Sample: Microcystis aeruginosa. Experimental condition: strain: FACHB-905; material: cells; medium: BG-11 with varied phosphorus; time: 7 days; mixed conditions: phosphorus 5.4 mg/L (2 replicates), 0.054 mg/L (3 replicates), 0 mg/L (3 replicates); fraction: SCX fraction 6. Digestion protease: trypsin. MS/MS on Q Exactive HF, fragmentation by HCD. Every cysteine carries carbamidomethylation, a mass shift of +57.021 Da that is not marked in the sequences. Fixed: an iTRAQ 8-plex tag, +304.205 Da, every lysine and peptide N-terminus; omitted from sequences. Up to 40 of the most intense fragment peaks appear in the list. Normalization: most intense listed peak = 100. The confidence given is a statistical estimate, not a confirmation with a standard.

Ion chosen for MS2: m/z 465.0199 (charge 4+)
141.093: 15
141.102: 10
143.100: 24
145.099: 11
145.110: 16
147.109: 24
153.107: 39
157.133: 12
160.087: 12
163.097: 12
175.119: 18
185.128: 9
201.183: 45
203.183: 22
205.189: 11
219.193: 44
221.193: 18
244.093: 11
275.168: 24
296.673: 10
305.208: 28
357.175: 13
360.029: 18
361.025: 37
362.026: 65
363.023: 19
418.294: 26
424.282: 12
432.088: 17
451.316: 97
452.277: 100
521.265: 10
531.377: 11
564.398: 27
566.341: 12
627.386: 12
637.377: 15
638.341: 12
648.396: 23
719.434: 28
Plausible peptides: {"M[Oxidation]SVLQDLIADK": 0.90}
PTMs: oxidation on M1
Elemental formula: C67[13C]14H141N19[15N]2O25S
Calculated monoisotopic mass: 1856.0539 Da
Precursor error: -1.8 ppm
Intensity explained: 15%
Cleavages seen: 4 of 10
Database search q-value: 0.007
From protein: Photosystem II extrinsic protein (psbQ, B0JWU3)
Taxon: Microcystis aeruginosa
Observed mass: 1856.050 Da
Labelled peaks:
141.093: 15 none
141.102: 10 none
143.100: 24 none
145.099: 11 none
145.110: 16 none
147.109: 24 none
153.107: 39 none
157.133: 12 none
160.087: 12 none
163.097: 12 none
175.119: 18 none
185.128: 9 none
201.183: 45 none
203.183: 22 none
205.189: 11 none
219.193: 44 none
221.193: 18 none
244.093: 11 none
275.168: 24 none
296.673: 10 none
305.208: 28 none
357.175: 13 none
360.029: 18 none
361.025: 37 none
362.026: 65 none
363.023: 19 none
418.294: 26 none
424.282: 12 none
432.088: 17 none
451.316: 97 y1+
452.277: 100 none
521.265: 10 b2-H2O+
531.377: 11 none
564.398: 27 none
566.341: 12 y2+
627.386: 12 none
637.377: 15 y3+
638.341: 12 b3+
648.396: 23 none
719.434: 28 none